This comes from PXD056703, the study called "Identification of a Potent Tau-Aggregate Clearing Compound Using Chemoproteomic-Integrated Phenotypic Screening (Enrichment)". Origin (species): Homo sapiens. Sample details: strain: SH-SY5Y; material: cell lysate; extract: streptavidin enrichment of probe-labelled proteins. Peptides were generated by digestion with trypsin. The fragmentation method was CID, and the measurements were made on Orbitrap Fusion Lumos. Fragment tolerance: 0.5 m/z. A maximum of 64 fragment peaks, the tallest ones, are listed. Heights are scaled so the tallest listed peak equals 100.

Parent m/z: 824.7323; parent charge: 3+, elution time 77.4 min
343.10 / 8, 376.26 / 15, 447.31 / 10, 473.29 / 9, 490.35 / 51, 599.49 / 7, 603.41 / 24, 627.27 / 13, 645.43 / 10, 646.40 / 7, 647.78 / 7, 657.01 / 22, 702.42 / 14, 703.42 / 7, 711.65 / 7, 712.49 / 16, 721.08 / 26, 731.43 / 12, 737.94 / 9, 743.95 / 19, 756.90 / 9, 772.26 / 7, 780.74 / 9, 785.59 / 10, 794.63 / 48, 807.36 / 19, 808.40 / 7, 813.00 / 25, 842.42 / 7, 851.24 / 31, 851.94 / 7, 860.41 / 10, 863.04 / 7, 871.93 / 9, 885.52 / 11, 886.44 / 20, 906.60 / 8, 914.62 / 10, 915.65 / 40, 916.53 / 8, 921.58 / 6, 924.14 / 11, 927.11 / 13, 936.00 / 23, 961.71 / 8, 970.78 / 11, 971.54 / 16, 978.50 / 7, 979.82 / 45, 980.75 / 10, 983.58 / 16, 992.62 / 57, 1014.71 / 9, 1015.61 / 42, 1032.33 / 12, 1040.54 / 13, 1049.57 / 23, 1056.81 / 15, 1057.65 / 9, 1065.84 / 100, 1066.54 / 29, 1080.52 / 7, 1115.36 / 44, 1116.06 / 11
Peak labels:
  343.10 b3
  376.26 y1
  447.31 y2
  599.49 y9^2
  645.43 y4
  657.01 y10^2
  702.42 y5
  703.42 y5+i
  721.08 y11^2
  743.95 y18^3
  772.26 b7
  794.63 y12^2
  851.24 y13^2
  885.52 b8
  914.62 b16^2
  915.65 y14^2
  979.82 y15^2
  1032.33 b9
  1065.84 y17^2
  1066.54 y8-NH3
  1115.36 y18^2
Peptide call: DQVTAQEIFQDNHEDGPTAK(tmt)
Confidence: 99%
Other contenders: n/a
PTMs: a TMT 6/10/11-plex tag on K20; Formula: C102[13C]4H163N28[15N]O39; Monoisotopic mass: 2471.1768 Da; Mass error: -0.7 ppm; Share of listed intensity explained: 46%; Cleavages seen: 13 of 19; Protein match: X-ray repair cross-complementing protein 5 (XRCC5, P13010); Measured neutral mass: 2471.175 Da; Residues whose order the peaks leave open: D1-Q2, T4-A5, N12-D15, P17-T18